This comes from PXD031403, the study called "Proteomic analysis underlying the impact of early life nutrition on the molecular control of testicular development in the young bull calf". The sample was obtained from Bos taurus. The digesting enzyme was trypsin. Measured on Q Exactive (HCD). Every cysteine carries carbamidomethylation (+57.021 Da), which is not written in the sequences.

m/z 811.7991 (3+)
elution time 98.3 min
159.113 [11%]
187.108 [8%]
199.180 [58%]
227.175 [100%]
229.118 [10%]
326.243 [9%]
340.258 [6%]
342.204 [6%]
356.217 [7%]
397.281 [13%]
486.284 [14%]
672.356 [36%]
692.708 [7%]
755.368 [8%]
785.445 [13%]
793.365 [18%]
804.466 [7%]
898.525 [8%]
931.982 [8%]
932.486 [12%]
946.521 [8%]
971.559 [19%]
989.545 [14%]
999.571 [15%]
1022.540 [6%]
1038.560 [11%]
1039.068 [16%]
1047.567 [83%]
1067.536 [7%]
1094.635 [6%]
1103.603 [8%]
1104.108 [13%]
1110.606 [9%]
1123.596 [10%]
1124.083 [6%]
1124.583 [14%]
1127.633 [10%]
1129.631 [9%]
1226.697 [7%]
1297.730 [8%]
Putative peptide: ILIPEGTRDVPLGTPLCIIVEK, 60%
Fragment ions:
mz,ion
971.559,y_8
486.284,y_8^2+
1129.631,y_10
1047.567,y_19^2+
1104.108,y_20^2+
227.175,b_2
340.258,b_3
1038.560,y_19-H2O^2+
199.180,a_2
229.118,int. VE
342.204,int. IVE
1039.068,y_19-H2O^2+ isotope
Probably co-isolated: LIVAVQTLIPIDEAK, charge 2, m/z 811.99; its peaks: b_3 326.243, b_4 397.281, y_6 672.356, y_7 785.445, y_8 898.525, y_9 999.571, y_10 1127.633, y_11 1226.697, y_12 1297.730